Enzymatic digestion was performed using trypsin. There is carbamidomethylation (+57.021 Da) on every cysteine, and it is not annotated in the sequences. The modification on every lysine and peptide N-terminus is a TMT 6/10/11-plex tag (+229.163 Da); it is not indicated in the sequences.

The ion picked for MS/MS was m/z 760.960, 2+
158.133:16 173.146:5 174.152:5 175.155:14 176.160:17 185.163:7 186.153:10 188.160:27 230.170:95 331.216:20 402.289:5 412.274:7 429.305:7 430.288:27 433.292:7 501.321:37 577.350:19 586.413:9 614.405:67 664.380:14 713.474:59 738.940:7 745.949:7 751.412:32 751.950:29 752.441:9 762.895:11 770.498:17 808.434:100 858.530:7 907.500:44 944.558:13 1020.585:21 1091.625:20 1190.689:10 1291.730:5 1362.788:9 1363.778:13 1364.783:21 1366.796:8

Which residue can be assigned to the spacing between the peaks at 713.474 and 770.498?
Gap 57.024: glycine (G), residue mass 57.021.

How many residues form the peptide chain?
The peptide is 12 residues long.

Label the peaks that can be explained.
230.170 (tag ion); 331.216 (b1); 402.289 (a2); 412.274 (b2-H2O); 430.288 (b2); 433.292 (y2); 501.321 (b3); 577.350 (y4); 586.413 (a4); 614.405 (b4); 664.380 (y5); 713.474 (b5); 751.412 (y6); 751.950 (parent-H2O++); 752.441 (parent-NH3++); 770.498 (b6); 808.434 (y7); 907.500 (y8); 944.558 (b8); 1020.585 (y9); 1091.625 (y10); 1190.689 (y11)

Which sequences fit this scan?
{"TVALVGSSGSGK": "99%"}

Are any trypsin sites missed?
It has none.

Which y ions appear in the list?
y2, y4, y5, y6, y7, y8, y9, y10 and y11.